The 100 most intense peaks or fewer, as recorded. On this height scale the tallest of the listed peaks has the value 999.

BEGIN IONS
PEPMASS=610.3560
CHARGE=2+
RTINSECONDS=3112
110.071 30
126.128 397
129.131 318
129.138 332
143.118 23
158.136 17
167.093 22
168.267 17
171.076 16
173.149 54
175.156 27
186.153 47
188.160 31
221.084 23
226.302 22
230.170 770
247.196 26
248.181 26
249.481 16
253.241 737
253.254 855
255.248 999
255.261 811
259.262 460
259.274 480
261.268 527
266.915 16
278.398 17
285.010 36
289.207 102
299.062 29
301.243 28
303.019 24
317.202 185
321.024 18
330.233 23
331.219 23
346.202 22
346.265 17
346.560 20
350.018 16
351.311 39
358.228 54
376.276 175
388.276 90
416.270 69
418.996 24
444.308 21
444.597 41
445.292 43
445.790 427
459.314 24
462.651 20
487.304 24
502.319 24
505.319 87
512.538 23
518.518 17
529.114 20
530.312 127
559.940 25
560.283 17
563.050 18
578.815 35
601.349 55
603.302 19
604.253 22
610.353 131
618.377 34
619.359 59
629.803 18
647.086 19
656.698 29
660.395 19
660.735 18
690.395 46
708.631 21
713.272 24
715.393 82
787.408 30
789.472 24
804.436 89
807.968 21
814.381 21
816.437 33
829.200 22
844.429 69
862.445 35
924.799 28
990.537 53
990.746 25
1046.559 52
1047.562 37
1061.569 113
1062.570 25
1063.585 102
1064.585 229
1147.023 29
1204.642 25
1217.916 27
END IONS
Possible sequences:
  (+229.16)-SVNANEK(+229.16) (prob. 0.90)
Mods: a TMT 6/10/11-plex tag on the N-terminus and a TMT 6/10/11-plex tag on K7
Formula: C46[13C]8H92N12[15N]2O17
Explained intensity: 31%
Neutral mass: 1218.697 Da
Fragment matches:
376.276 y1+ +K(+229.16)
505.319 y2+ +E
619.359 y3+ +N
690.395 y4+ +A
804.436 y5+ +N
317.202 b1+ +(+229.16)-S
416.270 b2+ +V
530.312 b3+ +N
601.349 b4+ +A
715.393 b5+ +N
844.429 b6+ +E
487.304 y2-H2O+
787.408 y5-NH3+
289.207 a1+
388.276 a2+
502.319 a3+
816.437 a6+
610.353 parent++
230.170 whole tag
126.128 reporter ion
129.131 reporter ion
129.138 reporter ion

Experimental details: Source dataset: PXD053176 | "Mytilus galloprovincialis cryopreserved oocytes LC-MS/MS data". The biological source of the sample is Mytilus galloprovincialis. The sample: material: oocytes; multiplexed conditions: seawater control, DMSO 1.5 M, ethylene glycol 1.5 M, each cryoprotectant with flash freezing or monitored slow freezing; fraction: 3. Proteolytic enzyme: trypsin. Mass spectrometer used: LTQ Orbitrap Elite.